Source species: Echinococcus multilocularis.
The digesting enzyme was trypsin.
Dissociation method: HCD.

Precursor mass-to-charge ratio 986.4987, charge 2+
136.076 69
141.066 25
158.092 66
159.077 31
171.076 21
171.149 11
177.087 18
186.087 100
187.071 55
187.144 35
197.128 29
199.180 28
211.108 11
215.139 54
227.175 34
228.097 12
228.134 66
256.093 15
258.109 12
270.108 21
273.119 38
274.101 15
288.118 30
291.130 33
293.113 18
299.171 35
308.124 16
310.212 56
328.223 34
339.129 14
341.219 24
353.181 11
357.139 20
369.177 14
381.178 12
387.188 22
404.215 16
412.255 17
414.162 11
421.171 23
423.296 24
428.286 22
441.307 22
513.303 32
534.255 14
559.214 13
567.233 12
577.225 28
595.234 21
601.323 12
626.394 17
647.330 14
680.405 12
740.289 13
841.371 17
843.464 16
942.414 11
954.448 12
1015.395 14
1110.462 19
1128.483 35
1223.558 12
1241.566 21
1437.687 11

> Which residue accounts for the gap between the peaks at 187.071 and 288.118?
A gap of 101.047 fits threonine (T), residue mass 101.048.

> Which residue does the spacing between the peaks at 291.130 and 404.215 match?
Delta = 113.085; match: leucine or isoleucine (L/I) (residue mass 113.084).

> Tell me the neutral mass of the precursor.
Subtract 1.00728 from the m/z and multiply the result by 2: 1970.983 Da.

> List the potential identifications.
GETSGYYEQLLLTLLNAS
Probability: 99%

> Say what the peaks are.
177.087 -> y2; 291.130 -> y3; 404.215 -> y4; 187.071 -> b2; 288.118 -> b3; 595.234 -> b6; 1015.395 -> b9; 1128.483 -> b10; 1241.566 -> b11; 273.119 -> y3-18; 274.101 -> y3-17; 387.188 -> y4-17; 601.323 -> y6-17; 270.108 -> b3-18; 357.139 -> b4-18; 414.162 -> b5-18; 577.225 -> b6-18; 740.289 -> b7-18; 1110.462 -> b10-18; 1223.558 -> b11-18; 1437.687 -> b13-18; 159.077 -> a2; 299.171 -> int LNA; 308.124 -> int SGY; 310.212 -> int LLT-18; 328.223 -> int LLT; 341.219 -> int LLN; 412.255 -> int LLNA; 421.171 -> int YEQ; 441.307 -> int LLLT; 534.255 -> int YEQL; 136.076 -> imm Y